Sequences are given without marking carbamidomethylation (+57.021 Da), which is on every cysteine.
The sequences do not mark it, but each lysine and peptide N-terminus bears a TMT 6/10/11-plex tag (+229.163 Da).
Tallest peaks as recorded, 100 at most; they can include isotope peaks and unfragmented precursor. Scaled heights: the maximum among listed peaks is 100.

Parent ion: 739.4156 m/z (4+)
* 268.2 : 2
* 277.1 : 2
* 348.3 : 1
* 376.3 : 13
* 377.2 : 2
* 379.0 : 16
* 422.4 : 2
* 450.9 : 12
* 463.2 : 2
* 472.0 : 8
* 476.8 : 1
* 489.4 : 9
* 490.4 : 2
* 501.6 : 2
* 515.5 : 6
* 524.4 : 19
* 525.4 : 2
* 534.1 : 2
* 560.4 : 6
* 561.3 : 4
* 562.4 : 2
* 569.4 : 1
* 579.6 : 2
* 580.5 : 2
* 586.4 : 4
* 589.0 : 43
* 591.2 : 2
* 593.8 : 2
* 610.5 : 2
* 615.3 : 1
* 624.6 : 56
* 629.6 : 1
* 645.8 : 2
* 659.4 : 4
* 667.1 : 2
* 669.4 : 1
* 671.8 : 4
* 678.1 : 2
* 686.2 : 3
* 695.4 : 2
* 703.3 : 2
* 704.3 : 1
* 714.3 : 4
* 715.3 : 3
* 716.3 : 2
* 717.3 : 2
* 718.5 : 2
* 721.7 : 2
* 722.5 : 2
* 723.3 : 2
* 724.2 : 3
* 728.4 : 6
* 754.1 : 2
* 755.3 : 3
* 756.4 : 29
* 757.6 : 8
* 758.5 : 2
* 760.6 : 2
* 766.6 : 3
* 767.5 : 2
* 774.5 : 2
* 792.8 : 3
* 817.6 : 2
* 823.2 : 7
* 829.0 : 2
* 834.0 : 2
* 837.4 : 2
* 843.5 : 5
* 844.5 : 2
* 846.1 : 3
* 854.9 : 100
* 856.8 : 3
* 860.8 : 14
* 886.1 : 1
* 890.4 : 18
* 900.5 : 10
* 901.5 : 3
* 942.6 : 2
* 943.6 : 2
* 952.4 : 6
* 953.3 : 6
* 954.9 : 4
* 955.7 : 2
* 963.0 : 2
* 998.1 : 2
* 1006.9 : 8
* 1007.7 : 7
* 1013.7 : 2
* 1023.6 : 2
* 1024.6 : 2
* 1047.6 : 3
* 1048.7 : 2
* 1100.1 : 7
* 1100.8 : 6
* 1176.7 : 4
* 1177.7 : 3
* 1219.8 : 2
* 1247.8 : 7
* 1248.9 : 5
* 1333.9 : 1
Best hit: ATIAQEGFEAPTPIQSAAWPVALK
Est. probability: 99%
Modified residues: only the fixed ones
Theoretical neutral mass: 2953.6319 Da
Bond coverage: 13 of 23
Protein match: RNA helicase (PAPYR_6959, A0ABQ8UH38)
Location: 407-430
Neutral mass: 2953.633 Da
Order not shown by the fragments: A1-I3, Q5-E6, P11-A18
Matched peaks: 376.3 = y_1, 489.4 = y_2, 560.4 = y_3, 659.4 = y_4, 756.4 = y_5, 379.0 = y_5^2, 942.6 = y_6, 472.0 = y_6^2, 854.9 = y_14^2, 890.4 = y_15^2, 515.5 = b_3, 586.4 = b_4, 843.5 = b_6, 900.5 = b_7, 450.9 = b_7^2, 524.4 = b_8^2, 1176.7 = b_9, 589.0 = b_9^2, 624.6 = b_10^2, 1006.9 = b_18^2, 1100.1 = b_19^2, 377.2 = y_1 iso1, 490.4 = y_2 iso1, 757.6 = y_5 iso1, 844.5 = b_6 iso1, 901.5 = b_7 iso1, 1177.7 = b_9 iso1

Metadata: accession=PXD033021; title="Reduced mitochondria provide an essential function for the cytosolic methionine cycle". The biological source of the sample is Paratrimastix pyriformis. Sample conditions: material: cells; tmt channels: differential centrifugation subcellular fractions (LOPIT). Proteolysis was carried out with trypsin. MS2 spectra: CID, acquired on Orbitrap Fusion. Fragment m/z values are accurate only to about 0.5.